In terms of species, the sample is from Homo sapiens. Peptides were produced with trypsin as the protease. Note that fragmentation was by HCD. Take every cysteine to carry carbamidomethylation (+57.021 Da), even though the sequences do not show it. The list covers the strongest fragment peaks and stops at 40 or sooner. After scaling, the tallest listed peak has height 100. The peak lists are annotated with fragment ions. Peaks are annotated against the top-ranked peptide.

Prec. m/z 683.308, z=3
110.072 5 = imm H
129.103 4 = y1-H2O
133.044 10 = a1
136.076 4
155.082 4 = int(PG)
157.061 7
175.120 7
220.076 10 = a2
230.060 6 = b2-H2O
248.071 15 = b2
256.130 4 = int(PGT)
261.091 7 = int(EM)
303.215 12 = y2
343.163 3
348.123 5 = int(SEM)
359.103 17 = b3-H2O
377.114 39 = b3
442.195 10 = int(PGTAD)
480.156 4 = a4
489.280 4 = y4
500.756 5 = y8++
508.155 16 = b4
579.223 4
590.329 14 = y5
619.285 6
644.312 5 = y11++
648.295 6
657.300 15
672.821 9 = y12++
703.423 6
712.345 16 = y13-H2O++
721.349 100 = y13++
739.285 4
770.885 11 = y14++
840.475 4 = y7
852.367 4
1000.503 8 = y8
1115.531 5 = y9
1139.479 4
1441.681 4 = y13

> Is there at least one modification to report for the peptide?
No, there is none to report.

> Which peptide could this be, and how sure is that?
CSEMVPGTADCHITADRK
ID confidence: near certain
Other possibilities: none in contention

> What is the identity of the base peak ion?
m/z 721.349 is due to y13++, that is, the last 13 residues (PGTADCHITADRK), charge 2+.